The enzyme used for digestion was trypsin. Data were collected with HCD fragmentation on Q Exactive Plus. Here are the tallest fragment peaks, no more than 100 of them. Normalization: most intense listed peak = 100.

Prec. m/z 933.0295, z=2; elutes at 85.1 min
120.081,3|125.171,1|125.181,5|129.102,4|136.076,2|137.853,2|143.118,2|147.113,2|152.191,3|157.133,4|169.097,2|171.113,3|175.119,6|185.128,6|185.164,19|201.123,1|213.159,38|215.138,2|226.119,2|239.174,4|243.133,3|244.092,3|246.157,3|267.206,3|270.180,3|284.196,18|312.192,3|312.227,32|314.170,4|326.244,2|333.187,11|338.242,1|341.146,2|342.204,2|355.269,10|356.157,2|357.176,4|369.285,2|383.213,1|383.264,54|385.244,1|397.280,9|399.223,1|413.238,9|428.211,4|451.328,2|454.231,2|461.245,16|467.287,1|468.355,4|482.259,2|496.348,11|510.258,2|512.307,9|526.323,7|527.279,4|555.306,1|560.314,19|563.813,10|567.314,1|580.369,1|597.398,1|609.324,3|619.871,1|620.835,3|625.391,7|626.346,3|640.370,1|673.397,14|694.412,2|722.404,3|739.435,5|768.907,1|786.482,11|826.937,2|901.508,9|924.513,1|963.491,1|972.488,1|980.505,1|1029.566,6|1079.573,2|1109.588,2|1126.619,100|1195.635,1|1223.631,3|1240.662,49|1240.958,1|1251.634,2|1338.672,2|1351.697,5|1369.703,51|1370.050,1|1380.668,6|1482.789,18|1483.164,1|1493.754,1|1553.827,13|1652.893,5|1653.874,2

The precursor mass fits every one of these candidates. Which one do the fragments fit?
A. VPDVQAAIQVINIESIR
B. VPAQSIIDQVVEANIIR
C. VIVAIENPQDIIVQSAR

C
Count of matched b and y ions: 1 for A, 1 for B and 24 for C.

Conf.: 0.99
Ion assignments:
* 175.119 = y(1)
* 246.157 = y(2)
* 333.187 = y(3)
* 461.245 = y(4)
* 560.314 = y(5)
* 673.397 = y(6)
* 786.482 = y(7)
* 901.508 = y(8)
* 1029.566 = y(9)
* 1126.619 = y(10)
* 563.813 = y(10)++
* 1240.662 = y(11)
* 620.835 = y(11)++
* 1369.703 = y(12)
* 1482.789 = y(13)
* 1553.827 = y(14)
* 1652.893 = y(15)
* 213.159 = b(2)
* 312.227 = b(3)
* 383.264 = b(4)
* 496.348 = b(5)
* 625.391 = b(6)
* 739.435 = b(7)
* 1079.573 = b(10)
* 1109.588 = y(10)-NH3
* 1223.631 = y(11)-NH3
* 1351.697 = y(12)-H2O
* 768.907 = y(14)-NH3++
* 722.404 = b(7)-NH3
* 185.164 = a(2)
* 355.269 = a(4)
* 468.355 = a(5)
* 597.398 = a(6)
* 924.513 = prec-NH3++
* 143.118 = internal-VA-CO
* 157.133 = internal-AI-CO
* 171.113 = internal-VA
* 185.128 = internal-AI
* 215.138 = internal-IE-CO
* 226.119 = internal-PQ
* 243.133 = internal-IE
* 244.092 = internal-EN
* 284.196 = internal-IVA
* 314.170 = internal-AIE
* 326.244 = internal-IIV
* 341.146 = internal-ENP
* 342.204 = internal-DII
* 357.176 = internal-IEN
* 397.280 = internal-IVAI
* 413.238 = internal-VAIE
* 428.211 = internal-AIEN
* 454.231 = internal-IENP
* 567.314 = internal-PQDII